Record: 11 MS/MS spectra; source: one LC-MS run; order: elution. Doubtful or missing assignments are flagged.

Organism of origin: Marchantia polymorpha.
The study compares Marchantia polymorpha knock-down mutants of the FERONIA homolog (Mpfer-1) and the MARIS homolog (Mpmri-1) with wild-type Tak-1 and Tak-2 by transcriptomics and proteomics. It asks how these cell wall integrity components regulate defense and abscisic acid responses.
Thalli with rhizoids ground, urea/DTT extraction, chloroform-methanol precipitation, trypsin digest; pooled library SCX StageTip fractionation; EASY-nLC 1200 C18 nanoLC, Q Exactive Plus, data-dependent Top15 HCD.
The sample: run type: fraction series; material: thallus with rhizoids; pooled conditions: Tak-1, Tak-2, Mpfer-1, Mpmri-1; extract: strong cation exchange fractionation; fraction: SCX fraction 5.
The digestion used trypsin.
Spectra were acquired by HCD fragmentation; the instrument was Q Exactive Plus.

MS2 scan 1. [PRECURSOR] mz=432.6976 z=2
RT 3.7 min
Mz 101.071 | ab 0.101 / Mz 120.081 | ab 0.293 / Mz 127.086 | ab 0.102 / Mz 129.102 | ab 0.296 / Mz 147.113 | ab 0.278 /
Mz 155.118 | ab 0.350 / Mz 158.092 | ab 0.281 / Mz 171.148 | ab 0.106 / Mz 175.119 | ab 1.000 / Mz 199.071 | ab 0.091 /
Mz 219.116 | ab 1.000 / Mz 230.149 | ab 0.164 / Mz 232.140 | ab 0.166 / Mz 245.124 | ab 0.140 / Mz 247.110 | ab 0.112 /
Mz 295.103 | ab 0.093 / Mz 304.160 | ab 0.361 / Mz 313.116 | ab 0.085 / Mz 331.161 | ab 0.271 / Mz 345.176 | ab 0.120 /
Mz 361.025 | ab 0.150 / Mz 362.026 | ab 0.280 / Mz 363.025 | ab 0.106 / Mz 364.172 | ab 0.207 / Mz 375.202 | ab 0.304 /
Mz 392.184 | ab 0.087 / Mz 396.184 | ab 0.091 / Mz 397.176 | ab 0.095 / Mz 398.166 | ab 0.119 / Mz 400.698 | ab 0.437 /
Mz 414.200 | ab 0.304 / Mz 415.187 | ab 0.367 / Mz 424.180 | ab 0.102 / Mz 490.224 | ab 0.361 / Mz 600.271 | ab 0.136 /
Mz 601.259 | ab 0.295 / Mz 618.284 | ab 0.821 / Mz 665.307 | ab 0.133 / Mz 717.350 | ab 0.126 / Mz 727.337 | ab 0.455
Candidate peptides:
#1 M(+15.99)VQDAER (prob. 99%)
Chemical formula: C33H57N11O14S | Explained intensity: 55% | Source protein: Uncharacterized protein (AXG93_3384s1240, A0A176WEL9) | Protein's organism: Marchantia polymorpha
Annotated peaks:
y1 175.119
a2 219.116
y5 618.284
parent-CH4SO++ 400.698
y4 490.224
y2 304.160
y3 375.202
internal VQDA 414.200
y5-NH3 601.259
y1-NH3 158.092
y5-H2O 600.271
y6 717.350
b2 247.110
parent-NH3++ 424.180
Q immonium 101.071

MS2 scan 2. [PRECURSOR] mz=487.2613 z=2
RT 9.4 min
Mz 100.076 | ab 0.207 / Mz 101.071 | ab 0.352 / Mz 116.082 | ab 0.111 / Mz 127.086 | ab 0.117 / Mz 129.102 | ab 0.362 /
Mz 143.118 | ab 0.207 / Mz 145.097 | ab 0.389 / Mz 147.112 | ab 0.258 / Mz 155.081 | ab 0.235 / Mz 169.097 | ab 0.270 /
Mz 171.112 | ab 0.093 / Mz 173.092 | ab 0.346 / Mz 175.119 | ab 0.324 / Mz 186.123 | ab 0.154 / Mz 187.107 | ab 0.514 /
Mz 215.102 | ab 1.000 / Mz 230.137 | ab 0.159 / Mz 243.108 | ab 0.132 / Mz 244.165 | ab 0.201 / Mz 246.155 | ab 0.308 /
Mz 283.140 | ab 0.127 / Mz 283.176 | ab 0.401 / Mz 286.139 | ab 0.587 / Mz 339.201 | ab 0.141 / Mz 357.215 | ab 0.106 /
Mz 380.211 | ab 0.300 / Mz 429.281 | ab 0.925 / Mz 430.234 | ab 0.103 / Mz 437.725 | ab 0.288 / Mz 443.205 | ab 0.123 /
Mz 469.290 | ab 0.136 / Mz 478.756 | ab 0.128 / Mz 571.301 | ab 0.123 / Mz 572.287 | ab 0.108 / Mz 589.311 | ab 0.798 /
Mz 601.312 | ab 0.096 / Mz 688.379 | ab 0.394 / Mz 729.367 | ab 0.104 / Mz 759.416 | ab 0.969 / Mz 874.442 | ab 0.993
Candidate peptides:
#1 VDAVC(+57.02)PGKK (prob. 99%)
Chemical formula: C41H72N12O13S | Explained intensity: 70% | Source protein: DJ-1/PfpI domain-containing protein (AXG93_115s1600, A0A176W651) | Protein's organism: Marchantia polymorpha
Annotated peaks:
b2 215.102
y8 874.442
y7 759.416
y4 429.281
y5 589.311
b3 286.139
a2 187.107
internal PGK 283.176
y6 688.379
y1-H2O 129.102
y7++ 380.211
y8++ 437.725
y1 147.112
internal PG 155.081
internal AV-CO 143.118
internal GK 186.123
internal C(+57.02)PGK 443.205
internal PG-CO 127.086
y5-NH3 572.287
internal AV 171.112

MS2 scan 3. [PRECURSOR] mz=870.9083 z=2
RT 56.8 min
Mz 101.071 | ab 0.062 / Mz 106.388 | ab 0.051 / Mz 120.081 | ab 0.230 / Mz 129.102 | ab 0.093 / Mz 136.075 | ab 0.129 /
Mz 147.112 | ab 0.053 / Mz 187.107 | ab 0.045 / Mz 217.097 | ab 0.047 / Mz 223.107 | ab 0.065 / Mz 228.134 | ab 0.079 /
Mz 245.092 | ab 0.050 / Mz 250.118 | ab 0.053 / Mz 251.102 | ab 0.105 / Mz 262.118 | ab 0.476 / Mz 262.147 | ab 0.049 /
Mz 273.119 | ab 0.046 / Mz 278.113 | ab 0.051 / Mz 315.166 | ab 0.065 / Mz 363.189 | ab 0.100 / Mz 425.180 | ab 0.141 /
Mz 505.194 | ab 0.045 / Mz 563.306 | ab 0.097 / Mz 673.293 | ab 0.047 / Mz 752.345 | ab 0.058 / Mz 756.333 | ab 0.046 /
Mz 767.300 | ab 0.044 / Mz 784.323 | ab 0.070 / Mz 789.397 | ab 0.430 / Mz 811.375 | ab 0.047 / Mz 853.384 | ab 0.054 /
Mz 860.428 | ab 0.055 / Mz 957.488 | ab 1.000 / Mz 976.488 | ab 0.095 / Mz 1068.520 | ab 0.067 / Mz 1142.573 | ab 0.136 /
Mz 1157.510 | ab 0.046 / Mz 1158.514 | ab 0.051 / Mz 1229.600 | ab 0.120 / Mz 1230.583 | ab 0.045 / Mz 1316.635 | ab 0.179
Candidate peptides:
#1 FNYSSGQPAPESITDK (prob. 99%)
Chemical formula: C76H113N19O28 | Explained intensity: 83% | Source protein: Phosphoglucomutase 1, chloroplastic (PGM1, A0A2R6W0K6) | Protein's organism: Marchantia polymorpha
Annotated peaks:
y9 957.488
b2 262.118
y7 789.397
F immonium 120.081
y13 1316.635
b3 425.180
y11 1142.573
Y immonium 136.075
y12 1229.600
internal YS 251.102
y3 363.189
y5 563.306
y1-H2O 129.102
b7 784.323
y10-NH3 1068.520
internal YS-CO 223.107
Q immonium 101.071
y8 860.428
internal NY-CO 250.118
y1 147.112
internal NY 278.113
b2-NH3 245.092
a7 756.333
internal SGQ 273.119
b7-NH3 767.300

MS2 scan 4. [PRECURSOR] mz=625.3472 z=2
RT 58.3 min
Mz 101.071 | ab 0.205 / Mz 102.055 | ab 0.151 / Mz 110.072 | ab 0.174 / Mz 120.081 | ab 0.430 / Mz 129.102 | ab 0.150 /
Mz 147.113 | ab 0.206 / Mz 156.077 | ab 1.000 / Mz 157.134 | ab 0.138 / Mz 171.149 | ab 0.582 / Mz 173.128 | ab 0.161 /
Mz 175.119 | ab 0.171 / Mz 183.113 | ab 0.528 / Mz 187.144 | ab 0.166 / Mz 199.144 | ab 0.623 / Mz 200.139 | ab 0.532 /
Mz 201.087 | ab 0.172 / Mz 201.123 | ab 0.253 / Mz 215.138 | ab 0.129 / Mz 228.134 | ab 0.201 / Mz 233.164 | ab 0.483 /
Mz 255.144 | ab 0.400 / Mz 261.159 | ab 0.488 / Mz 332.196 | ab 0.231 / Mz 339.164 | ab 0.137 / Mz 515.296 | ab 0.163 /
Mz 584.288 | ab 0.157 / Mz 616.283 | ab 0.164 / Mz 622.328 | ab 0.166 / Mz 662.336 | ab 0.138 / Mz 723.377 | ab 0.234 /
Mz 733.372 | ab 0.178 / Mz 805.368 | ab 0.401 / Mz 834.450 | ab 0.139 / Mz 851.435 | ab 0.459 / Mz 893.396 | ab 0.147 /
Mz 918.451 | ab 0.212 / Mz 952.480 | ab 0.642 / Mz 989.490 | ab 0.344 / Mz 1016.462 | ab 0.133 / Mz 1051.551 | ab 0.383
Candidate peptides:
#1 VVVTGATGYLGGR (prob. 99%)
Chemical formula: C55H92N16O17 | Explained intensity: 29%
Annotated peaks:
y10 952.480
b2 199.144
a2 171.149
y9 851.435
y11 1051.551
y7 723.377
internal LGG 228.134
y1 175.119
y6 622.328

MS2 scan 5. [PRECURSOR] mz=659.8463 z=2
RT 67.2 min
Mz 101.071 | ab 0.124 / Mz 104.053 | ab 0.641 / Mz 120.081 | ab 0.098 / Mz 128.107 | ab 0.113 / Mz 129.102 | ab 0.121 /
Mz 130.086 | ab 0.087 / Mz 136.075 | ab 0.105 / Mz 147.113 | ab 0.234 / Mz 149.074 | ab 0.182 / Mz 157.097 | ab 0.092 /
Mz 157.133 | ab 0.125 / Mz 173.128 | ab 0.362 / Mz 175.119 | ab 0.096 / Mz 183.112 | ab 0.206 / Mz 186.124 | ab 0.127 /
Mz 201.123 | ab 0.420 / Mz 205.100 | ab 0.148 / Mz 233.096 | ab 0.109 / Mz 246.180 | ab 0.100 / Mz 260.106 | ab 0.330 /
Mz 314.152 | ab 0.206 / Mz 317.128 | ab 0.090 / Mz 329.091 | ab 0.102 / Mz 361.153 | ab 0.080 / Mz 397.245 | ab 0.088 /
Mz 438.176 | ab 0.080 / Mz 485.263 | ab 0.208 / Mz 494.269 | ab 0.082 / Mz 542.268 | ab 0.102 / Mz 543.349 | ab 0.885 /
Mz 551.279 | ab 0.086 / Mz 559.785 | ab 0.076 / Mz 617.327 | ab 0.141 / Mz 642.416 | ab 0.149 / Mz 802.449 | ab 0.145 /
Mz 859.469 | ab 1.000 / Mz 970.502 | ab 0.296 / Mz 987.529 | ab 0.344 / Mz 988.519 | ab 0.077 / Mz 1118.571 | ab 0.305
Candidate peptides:
#1 VTMQGC(+57.02)VPSLVK (prob. 99%)
Chemical formula: C56H99N15O17S2 | Explained intensity: 83% | Source protein: AMP-dependent synthetase/ligase domain-containing protein (AXG93_333s1060, A0A176VUG2) | Protein's organism: Marchantia polymorpha
Annotated peaks:
y8 859.469
y5 543.349
M immonium 104.053
b2 201.123
a2 173.128
y9 987.529
internal MQ 260.106
y10 1118.571
y9-NH3 970.502
y1 147.113
y9-H2O++ 485.263
b3-H2O 314.152
b2-H2O 183.112
y6 642.416
internal TM-CO 205.100
y7 802.449
Q immonium 101.071
y1-H2O 129.102
internal TM 233.096
y2 246.180
internal MQG 317.128
internal VPSL 397.245
y1-NH3 130.086
y10-NH3++ 551.279
y9++ 494.269
internal TMQ 361.153
y10++ 559.785

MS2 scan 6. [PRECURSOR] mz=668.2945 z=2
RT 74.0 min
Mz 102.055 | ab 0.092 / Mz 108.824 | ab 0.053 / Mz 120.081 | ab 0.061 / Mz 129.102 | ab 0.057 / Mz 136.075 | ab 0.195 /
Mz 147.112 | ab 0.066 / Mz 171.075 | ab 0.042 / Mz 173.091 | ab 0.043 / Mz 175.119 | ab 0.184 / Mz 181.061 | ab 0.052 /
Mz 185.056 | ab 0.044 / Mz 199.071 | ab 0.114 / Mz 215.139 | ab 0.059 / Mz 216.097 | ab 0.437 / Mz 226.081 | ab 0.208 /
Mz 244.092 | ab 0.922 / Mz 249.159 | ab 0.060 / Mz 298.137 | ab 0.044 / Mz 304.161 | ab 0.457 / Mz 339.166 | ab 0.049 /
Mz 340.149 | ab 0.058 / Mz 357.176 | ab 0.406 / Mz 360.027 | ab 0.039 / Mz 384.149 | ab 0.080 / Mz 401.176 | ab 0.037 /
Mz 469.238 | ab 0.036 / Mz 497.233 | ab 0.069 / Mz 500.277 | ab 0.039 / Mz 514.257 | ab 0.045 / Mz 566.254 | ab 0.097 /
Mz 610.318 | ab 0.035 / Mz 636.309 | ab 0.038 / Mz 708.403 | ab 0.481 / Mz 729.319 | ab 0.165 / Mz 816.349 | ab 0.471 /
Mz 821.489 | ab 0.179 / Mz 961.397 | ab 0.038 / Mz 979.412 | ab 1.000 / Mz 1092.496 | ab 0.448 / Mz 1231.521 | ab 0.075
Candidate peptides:
#1 NEIYSYFDER (prob. 99%)
Chemical formula: C60H82N14O21 | Explained intensity: 75% | Source protein: phenylalanine--tRNA ligase (AXG93_4102s1080, A0A176VW54) | Protein's organism: Marchantia polymorpha
Annotated peaks:
y7 979.412
b2 244.092
y6 816.349
y2 304.161
y8 1092.496
a2 216.097
b3 357.176
b2-H2O 226.081
Y immonium 136.075
y1 175.119
y5 729.319
y4 566.254
E immonium 102.055
F immonium 120.081
b3-NH3 340.149
b3-H2O 339.166
y7-H2O 961.397
y3-H2O 401.176

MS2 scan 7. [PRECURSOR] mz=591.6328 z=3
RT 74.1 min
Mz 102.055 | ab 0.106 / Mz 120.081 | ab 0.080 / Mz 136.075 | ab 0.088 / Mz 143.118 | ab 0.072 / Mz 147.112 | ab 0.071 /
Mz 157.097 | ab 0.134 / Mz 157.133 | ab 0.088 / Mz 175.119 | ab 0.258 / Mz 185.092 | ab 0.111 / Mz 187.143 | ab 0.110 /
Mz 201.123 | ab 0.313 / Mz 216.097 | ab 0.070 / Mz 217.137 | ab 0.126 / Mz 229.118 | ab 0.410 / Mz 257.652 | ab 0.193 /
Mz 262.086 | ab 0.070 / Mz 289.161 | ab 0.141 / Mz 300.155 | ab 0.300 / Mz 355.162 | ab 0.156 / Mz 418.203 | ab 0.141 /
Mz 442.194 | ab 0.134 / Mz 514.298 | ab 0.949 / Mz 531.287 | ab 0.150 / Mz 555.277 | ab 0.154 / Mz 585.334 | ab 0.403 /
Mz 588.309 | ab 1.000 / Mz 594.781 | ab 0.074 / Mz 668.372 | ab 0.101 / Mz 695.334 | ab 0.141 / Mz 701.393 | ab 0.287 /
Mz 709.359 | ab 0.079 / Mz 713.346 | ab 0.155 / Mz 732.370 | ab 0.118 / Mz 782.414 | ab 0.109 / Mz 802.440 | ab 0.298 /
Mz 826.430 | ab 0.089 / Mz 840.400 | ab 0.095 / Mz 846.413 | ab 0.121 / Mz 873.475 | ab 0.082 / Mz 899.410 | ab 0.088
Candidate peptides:
#1 SPEQISALTNM(+15.99)APLER (prob. 99%)
Chemical formula: C74H125N21O27S | Explained intensity: 45%
Annotated peaks:
y4 514.298
y5 585.334
y1 175.119
y4++ 257.652
internal PEQ 355.162
b7 713.346
b5 555.277
b7-H2O 695.334
a2 157.097
b4 442.194
y7 846.413
y6 732.370
b2 185.092
y7-CH4SO 782.414
E immonium 102.055
y6-CH4SO 668.372
b8 826.430

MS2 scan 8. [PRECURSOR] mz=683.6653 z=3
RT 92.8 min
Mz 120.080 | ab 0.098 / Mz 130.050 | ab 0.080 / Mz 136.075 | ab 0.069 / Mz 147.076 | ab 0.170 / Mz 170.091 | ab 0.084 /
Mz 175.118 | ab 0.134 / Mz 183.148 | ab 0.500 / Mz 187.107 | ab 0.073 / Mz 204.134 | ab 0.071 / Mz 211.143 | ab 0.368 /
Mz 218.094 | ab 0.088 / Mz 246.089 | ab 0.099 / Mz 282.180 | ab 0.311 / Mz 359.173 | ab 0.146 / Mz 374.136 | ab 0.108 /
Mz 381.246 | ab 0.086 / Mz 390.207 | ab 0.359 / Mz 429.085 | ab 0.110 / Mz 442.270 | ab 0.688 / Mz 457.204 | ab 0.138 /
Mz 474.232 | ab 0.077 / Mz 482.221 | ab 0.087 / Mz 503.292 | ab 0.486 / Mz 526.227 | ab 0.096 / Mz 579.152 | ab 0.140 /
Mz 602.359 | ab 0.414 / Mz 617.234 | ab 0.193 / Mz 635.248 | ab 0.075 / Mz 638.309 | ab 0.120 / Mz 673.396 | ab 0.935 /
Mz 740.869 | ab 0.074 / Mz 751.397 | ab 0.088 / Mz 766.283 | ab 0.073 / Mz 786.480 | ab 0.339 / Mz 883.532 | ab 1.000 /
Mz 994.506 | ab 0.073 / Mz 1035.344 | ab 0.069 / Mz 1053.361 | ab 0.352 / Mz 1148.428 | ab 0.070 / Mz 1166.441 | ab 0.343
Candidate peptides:
#1 EPTFC(+57.02)MGDDIPLAVLSQR (prob. 99%)
Chemical formula: C88H141N23O29S2 | Explained intensity: 79% | Source protein: glutamate synthase (ferredoxin) (AXG93_3217s1470, A0A176VWF3) | Protein's organism: Marchantia polymorpha
Annotated peaks:
y8 883.532
y6 673.396
y8++ 442.270
internal IP-CO 183.148
y4 503.292
y5 602.359
internal IP 211.143
y3 390.207
b9 1053.361
b10 1166.441
y7 786.480
internal PLA 282.180
b5-H2O 617.234
b4-H2O 457.204
y1 175.118
F immonium 120.080
internal PLAV 381.246
b5 635.248
b6 766.283
b10-H2O 1148.428
b9-H2O 1035.344

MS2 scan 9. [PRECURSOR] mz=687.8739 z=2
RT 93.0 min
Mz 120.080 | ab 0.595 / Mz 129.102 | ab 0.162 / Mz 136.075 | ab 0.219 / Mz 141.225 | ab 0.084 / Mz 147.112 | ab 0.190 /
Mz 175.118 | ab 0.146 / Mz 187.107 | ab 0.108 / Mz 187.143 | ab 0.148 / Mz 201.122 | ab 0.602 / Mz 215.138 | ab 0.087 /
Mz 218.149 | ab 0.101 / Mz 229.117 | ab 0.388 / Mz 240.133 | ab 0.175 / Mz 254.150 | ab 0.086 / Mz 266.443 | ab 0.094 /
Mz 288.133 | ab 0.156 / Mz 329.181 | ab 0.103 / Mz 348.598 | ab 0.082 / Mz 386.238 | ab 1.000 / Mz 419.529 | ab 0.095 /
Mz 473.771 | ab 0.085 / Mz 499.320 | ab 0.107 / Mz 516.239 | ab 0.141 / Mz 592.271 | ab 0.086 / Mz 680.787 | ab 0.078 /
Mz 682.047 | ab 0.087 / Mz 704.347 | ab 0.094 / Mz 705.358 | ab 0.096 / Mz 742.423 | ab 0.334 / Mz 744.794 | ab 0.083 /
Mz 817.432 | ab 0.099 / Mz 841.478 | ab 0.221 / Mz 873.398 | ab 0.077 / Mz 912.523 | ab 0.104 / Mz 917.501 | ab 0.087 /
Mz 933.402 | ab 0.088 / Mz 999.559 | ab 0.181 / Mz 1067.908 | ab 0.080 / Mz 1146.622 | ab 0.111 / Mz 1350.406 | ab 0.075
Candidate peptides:
#1 DIFSAVGWIPAAK (prob. 99%)
Chemical formula: C66H99N15O17 | Explained intensity: 64% | Source protein: Major facilitator superfamily (MFS) profile domain-containing protein (AXG93_2202s1010, A0A176W6J6) | Protein's organism: Marchantia polymorpha
Annotated peaks:
y4 386.238
a2 201.122
F immonium 120.080
b2 229.117
y7 742.423
y8 841.478
y1 147.112
y10 999.559
internal PAA 240.133
y1-H2O 129.102
b5-H2O 516.239
y11 1146.622
y5 499.320
y9 912.523
y2 218.149

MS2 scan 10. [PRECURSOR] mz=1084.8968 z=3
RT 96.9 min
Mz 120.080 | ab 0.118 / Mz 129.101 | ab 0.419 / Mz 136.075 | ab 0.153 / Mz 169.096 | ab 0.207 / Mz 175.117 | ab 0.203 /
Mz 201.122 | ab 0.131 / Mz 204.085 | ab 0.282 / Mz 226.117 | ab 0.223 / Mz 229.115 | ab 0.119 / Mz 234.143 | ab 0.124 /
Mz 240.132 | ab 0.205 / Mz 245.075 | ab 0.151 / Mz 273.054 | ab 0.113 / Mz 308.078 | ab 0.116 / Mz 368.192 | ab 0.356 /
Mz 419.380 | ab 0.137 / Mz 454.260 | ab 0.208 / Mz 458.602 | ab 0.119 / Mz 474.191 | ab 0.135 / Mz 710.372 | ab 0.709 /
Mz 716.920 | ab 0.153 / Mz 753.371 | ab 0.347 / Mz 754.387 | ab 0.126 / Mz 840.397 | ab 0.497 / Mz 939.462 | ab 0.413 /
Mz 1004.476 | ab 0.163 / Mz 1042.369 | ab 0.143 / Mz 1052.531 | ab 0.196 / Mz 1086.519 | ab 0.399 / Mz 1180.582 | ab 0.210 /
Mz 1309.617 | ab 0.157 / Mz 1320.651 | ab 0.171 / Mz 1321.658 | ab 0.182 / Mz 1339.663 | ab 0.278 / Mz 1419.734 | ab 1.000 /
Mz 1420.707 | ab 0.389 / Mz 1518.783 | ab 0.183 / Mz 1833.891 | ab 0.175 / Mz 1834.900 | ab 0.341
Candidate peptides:
#1 (-17.03)-QTIKPPPIAFDEVVDEAPAAQIVSPFSTSSK (prob. 60%)
#2 something else (prob. 40%)
Annotated peaks:
b13 1419.734
b13++ 710.372
y8 840.397
y1-H2O 129.101
y9 939.462
y7-H2O++ 368.192
y7 753.371
b17 M+1 1834.900
y11 1180.582
b4 454.260
internal AP 169.096
internal APA 240.132
y10 1052.531
b14 1518.783
b12 M+1 1321.658
b17 1833.891
b12 1320.651
internal DE 245.075
internal EV-CO 201.122
y2 234.143
internal EV 229.115
F immonium 120.080

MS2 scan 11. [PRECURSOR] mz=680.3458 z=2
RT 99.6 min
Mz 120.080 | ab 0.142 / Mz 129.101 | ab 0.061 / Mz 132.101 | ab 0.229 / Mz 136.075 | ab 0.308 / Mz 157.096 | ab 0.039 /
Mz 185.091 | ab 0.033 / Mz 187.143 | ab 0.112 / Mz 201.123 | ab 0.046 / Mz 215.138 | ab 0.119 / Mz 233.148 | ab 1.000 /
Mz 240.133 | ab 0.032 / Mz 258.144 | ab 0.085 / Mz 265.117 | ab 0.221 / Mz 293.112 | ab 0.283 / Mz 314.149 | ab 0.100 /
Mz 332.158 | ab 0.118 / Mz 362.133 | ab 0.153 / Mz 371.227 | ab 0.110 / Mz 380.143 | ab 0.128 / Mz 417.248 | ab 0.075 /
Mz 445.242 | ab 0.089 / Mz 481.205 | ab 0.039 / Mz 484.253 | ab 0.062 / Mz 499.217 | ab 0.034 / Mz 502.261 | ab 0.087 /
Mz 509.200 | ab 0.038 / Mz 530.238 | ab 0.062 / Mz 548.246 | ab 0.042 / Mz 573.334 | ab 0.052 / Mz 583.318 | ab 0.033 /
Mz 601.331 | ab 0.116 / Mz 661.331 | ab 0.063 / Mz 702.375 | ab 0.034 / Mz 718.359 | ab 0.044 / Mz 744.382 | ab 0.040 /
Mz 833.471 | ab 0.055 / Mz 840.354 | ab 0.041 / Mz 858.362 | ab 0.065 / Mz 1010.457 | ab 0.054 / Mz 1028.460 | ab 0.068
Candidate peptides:
#1 YESFPSFLGVTL (prob. 99%)
Chemical formula: C66H94N12O19 | Explained intensity: 86%
Annotated peaks:
y2 233.148
Y immonium 136.075
b2 293.112
y1 132.101
a2 265.117
b3-H2O 362.133
F immonium 120.080
b3 380.143
y2-H2O 215.138
internal SFP 332.158
internal PSFLGV 601.331
y4-H2O 371.227
internal SFP-H2O 314.149
internal PSFL 445.242
internal PSFLG 502.261
internal GVT 258.144
internal FLGV 417.248
b9 1028.460
b7 858.362
internal GV-CO 129.101
y8 833.471
b9-H2O 1010.457
internal VT 201.123
b7-H2O 840.354
internal GV 157.096
b4-H2O 509.200
internal PS 185.091
internal GVT-H2O 240.133